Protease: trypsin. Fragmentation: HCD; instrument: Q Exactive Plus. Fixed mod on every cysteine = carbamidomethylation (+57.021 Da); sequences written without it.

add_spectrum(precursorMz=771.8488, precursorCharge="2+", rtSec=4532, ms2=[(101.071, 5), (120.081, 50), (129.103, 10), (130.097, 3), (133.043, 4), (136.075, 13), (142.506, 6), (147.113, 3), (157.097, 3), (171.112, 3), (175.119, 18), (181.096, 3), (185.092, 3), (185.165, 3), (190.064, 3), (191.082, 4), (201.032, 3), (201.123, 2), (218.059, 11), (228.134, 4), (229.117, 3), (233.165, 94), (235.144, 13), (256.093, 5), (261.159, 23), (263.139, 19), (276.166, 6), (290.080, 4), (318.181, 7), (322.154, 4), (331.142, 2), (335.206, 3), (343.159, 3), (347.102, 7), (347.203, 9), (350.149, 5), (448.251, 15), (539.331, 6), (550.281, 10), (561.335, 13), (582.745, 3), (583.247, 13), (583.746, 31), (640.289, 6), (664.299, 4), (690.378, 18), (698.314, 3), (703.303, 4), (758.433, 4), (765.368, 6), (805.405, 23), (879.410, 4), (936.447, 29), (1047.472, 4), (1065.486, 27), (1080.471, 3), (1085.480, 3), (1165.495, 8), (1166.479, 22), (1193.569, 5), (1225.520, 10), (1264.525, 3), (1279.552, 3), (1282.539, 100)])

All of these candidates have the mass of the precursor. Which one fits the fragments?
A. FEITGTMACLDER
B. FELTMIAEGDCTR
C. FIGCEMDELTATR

C, that is, FIGCEMDELTATR.

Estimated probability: 99%
Assigned peaks:
175.12	y1
276.17	y2
347.20	y3
448.25	y4
561.34	y5
690.38	y6
805.41	y7
936.45	y8
1065.49	y9
1225.52	y10
1282.54	y11
698.31	y12^2
261.16	b2
318.18	b3
1047.47	y9-18
1264.53	y11-18
233.17	a2
171.11	internal IG
190.06	internal GC-28
218.06	internal GC
290.08	internal CE
331.14	internal IGC
347.10	internal GCE
120.08	F immonium
133.04	C(cam) immonium